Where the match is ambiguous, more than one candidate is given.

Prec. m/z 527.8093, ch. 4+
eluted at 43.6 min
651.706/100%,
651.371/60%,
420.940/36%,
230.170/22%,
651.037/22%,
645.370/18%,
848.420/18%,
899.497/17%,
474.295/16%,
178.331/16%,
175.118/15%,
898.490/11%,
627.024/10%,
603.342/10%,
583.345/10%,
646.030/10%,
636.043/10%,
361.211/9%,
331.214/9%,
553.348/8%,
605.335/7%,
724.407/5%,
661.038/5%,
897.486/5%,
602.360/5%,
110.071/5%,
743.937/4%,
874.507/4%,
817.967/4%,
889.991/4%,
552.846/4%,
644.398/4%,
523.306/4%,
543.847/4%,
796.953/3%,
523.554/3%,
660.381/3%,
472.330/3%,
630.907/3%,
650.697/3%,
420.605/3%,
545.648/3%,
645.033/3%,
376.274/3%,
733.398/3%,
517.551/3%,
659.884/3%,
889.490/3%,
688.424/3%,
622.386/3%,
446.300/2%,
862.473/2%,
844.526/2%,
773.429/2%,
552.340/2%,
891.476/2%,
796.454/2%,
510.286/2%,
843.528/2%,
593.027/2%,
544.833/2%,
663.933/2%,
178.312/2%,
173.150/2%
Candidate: (+229.16)-MIMQDK(+229.16)LEK(+229.16)ER
Est. probability: 99%
Also possible: nothing close
Formula: C83[13C]12H165N20[15N]3O25S2
Error: -1.0 ppm
Bond coverage: 10 of 10
Labelled peaks: 175.118: y1; 230.170: whole tag; 331.214: y3++; 361.211: b1; 420.940: y6+++; 446.300: a2; 474.295: b2; 523.306: prec-H2O++++; 523.554: prec-NH3++++; 545.648: y9+++; 583.345: y10+++; 602.360: b9+++; 603.342: b6++; 605.335: b3; 622.386: y6-NH3++; 630.907: y6++; 644.398: y3-NH3; 645.370: b10+++; 651.371: b7-NH3++; 659.884: b7++; 660.381: b7++ isotope; 688.424: y7++; 724.407: b8++; 733.398: b4; 743.937: y8-NH3++; 773.429: y4-NH3; 817.967: y9++; 848.420: b5; 874.507: y10++

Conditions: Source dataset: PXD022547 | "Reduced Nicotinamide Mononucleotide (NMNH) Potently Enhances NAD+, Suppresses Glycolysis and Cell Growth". The origin of the sample is Homo sapiens. Conditions of this sample: material: cultured cells. The proteins were cleaved with trypsin. Fragment spectra were generated by HCD and measured on Orbitrap Fusion Lumos.